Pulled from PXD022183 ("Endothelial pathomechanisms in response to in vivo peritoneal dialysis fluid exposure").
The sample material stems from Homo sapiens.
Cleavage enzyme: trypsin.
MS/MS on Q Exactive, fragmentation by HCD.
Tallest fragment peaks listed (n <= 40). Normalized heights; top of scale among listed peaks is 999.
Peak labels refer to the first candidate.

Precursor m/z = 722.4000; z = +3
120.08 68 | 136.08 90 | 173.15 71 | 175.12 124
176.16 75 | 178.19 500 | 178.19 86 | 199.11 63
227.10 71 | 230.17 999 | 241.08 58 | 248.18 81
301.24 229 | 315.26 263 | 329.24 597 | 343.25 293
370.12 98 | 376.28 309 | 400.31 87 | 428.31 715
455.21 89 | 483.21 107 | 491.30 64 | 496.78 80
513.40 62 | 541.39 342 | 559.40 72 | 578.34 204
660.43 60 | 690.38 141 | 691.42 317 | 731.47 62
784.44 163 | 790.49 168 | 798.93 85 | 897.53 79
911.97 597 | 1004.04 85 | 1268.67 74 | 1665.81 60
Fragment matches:
y1	376.28
y6²⁺	496.78
y8	1268.67
y11²⁺	798.93
y13²⁺	911.97
b1	343.25
b5	784.44
b6	897.53
a1	315.26
F immonium	120.08
intact tag	230.17
Proposed peptides: {"[TMT6plex]-LPETNLFETEETRK[TMT6plex]": 0.90}
Mods: a TMT 6/10/11-plex tag on the N-terminus and a TMT 6/10/11-plex tag on K14
Elemental formula: C90[13C]8H159N21[15N]2O31
Calculated mass: 2164.1781 Da
Explained intensity: 39%
Bonds covered: 6 of 13
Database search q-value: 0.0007
Protein: Lysine--tRNA ligase (KARS1, Q15046)
Residues: 408-421
Organism: Homo sapiens
Precursor neutral mass: 2164.178 Da
Order not shown by the fragments: P2-E3, T4-N5, F7-E8, T9-R13